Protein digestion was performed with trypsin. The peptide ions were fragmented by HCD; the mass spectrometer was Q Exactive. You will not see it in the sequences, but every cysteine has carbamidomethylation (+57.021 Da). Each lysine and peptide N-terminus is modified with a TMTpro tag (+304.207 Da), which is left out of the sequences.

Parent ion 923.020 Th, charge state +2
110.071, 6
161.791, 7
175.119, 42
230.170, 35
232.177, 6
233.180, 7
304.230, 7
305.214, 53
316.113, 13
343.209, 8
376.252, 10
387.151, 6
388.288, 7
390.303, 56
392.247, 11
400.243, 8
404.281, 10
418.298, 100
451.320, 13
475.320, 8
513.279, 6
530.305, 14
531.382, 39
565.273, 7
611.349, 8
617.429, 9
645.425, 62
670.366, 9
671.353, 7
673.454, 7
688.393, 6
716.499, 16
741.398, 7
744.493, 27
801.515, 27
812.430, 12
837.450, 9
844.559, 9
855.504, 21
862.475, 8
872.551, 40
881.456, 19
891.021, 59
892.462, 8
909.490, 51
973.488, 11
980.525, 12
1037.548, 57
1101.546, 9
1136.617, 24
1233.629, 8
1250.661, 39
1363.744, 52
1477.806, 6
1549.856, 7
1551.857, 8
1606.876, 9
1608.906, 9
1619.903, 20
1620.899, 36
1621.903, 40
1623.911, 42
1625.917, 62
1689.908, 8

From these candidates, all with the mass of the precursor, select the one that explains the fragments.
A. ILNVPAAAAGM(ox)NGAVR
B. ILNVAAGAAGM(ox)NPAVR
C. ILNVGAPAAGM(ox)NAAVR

C; ILNVGAPAAGM(ox)NAAVR. The b and y ion matches total 6 for A, 6 for B and 10 for C.

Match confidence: almost certain
Fragment annotation: [(175.119, "y1"), (530.305, "y5"), (973.488, "y10"), (1101.546, "y12"), (418.298, "b1"), (531.382, "b2"), (645.425, "b3"), (744.493, "b4"), (801.515, "b5"), (872.551, "b6"), (513.279, "y5-NH3"), (670.366, "y7-CH4SO"), (741.398, "y8-CH4SO"), (909.490, "y10-CH4SO"), (980.525, "y11-CH4SO"), (1037.548, "y12-CH4SO"), (1136.617, "y13-CH4SO"), (1250.661, "y14-CH4SO"), (1363.744, "y15-CH4SO"), (390.303, "a1"), (617.429, "a3"), (716.499, "a4"), (844.559, "a6"), (891.021, "p-CH4SO(2+)"), (305.214, "whole tag")]